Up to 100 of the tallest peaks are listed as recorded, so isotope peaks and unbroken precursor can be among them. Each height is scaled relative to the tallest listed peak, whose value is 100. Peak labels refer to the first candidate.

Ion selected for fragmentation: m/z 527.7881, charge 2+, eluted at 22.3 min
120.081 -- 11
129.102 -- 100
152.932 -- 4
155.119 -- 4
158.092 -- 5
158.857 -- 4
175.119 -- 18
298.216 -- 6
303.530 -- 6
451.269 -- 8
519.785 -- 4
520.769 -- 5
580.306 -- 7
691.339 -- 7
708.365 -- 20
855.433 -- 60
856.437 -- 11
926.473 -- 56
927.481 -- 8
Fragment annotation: 175.119 y1, 451.269 y3, 580.306 y4, 708.365 y5, 855.433 y6, 926.473 y7, 158.092 y1-NH3, 691.339 y5-NH3, 120.081 imm. F, 856.437 y6 isotope, 927.481 y7 isotope
Best hit: KAFQELYR (0.99)
Monoisotopic mass: 1053.5607 Da | Mass error: +0.9 ppm | Explained intensity: 61% | Organism: Pyrococcus furiosus

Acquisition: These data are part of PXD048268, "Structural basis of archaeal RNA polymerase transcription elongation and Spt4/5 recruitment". This sample is of Pyrococcus furiosus origin. The proteins were cleaved with trypsin. MS/MS acquired on Q Exactive HF.